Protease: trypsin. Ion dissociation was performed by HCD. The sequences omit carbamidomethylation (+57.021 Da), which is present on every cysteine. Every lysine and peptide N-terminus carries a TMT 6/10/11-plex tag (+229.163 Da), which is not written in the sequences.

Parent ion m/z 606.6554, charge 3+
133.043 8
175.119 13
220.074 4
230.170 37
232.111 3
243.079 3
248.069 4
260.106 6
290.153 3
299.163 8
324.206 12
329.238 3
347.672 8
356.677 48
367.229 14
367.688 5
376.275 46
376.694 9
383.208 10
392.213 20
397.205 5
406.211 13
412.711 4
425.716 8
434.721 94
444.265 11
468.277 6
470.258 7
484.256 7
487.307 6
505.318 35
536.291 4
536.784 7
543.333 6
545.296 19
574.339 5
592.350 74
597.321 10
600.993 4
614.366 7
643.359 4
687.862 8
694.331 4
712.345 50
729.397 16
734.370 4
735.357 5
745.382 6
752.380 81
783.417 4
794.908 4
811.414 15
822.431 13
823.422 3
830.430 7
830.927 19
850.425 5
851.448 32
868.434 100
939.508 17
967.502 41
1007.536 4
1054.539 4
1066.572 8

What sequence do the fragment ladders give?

Precursor at m/z 606.6554 and 3+, hence neutral mass 1816.944 Da.

y series | from C-terminus | start H2O + H+ (19.018):
y1 376.275: +357.257 = K(+229.16)
y2 505.318: +129.043 = E
y3 592.350: +87.032 = S
y4 752.380: +160.030 = C(+57.02)
y5 851.448: +99.068 = V
y ion 1007.536: +156.088 = a gap that fits R, or G + V (order open)
What remains between the final y ion and the whole peptide (MH+)? 810.42 = unidentified residues

b ladder as read from the N-terminus, with a proton (1.007) as the base:
b1 367.229: +366.222 = H with the terminal +229.16
b2 468.277: +101.048 = T
b3 597.321: +129.044 = E
b4 712.345: +115.024 = D
b5 811.414: +99.069 = V
b6 868.434: +57.020 = G
b7 967.502: +99.068 = V
b8 1066.572: +99.070 = V

The matching sequence is HTEDVGVVCSEK, which has a calculated mass of 1816.939 Da.

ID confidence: firm
Assignments: 868.434 is b6 | 434.721 is b6++ | 752.380 is y4 | 592.350 is y3 | 712.345 is b4 | 356.677 is b4++ | 376.275 is y1 | 967.502 is b7 | 230.170 is tag ion | 505.318 is y2 | 851.448 is y5 | 545.296 is y8-NH3++ | 939.508 is a7 | 811.414 is b5 | 367.229 is b1 | 406.211 is b5++ | 597.321 is b3 | 376.694 is y4++ | 133.043 is imm C(cam) | 425.716 is b6-H2O++ | 1066.572 is b8 | 299.163 is b3++ | 347.672 is b4-H2O++ | 484.256 is b7++ | 468.277 is b2 | 487.307 is y2-H2O | 260.106 is internal-VC | 850.425 is b6-H2O | 397.205 is b5-H2O++ | 735.357 is y4-NH3 | 367.688 is y4-H2O++ | 574.339 is y3-H2O | 734.370 is y4-H2O | 783.417 is a5 | 220.074 is internal-CS-CO | 694.331 is b4-H2O | 248.069 is internal-CS | 1007.536 is y7 | 232.111 is internal-VC-CO